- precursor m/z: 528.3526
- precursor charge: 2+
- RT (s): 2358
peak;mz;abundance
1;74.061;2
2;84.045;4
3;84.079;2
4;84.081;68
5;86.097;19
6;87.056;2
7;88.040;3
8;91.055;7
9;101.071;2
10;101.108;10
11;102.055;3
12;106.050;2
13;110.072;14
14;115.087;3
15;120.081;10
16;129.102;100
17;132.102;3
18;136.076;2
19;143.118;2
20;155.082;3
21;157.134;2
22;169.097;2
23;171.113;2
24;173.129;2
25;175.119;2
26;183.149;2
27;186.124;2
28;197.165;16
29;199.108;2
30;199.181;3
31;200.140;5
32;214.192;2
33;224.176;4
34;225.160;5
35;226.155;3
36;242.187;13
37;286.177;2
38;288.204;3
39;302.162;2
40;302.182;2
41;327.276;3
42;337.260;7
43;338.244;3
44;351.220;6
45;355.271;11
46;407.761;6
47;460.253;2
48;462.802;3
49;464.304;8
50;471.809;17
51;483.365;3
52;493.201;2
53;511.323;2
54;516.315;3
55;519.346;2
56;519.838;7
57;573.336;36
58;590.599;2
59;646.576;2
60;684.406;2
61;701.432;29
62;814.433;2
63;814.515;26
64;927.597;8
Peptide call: KLIKGVERL
Estimated probability: 0.99
Lower-ranked matches: none
Mass error: +4.1 ppm; Share of listed intensity explained: 56%; Bonds covered: 7 of 8; Neutral mass: 1054.691 Da; Order not shown by the fragments: V6-E7
Explained peaks:
y1+	132.10
y2+	288.20
y4+	516.32
y5+	573.34
y6+	701.43
y6++	351.22
y7+	814.52
y7++	407.76
y8+	927.60
y8++	464.30
b2+	242.19
b3+	355.27
b4+	483.37
b8++	462.80
y6-NH3+	684.41
b2-H2O+	224.18
b2-NH3+	225.16
b3-H2O+	337.26
b3-NH3+	338.24
a1+	101.11
a2+	214.19
a3+	327.28
p-H2O++	519.35
p-NH3++	519.84
internal KG	186.12
imm E-H2O	84.05
imm K-NH3	84.08
imm L/I	86.10
imm E	102.06

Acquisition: Sample origin: Homo sapiens. Sample conditions: strain: HAP1; material: cultured cells; extract: HLA class I immunopeptides (W6/32 immunoprecipitation). The workflow contained no protease digestion step. The spectra come from Q Exactive HF, and fragmentation was by HCD.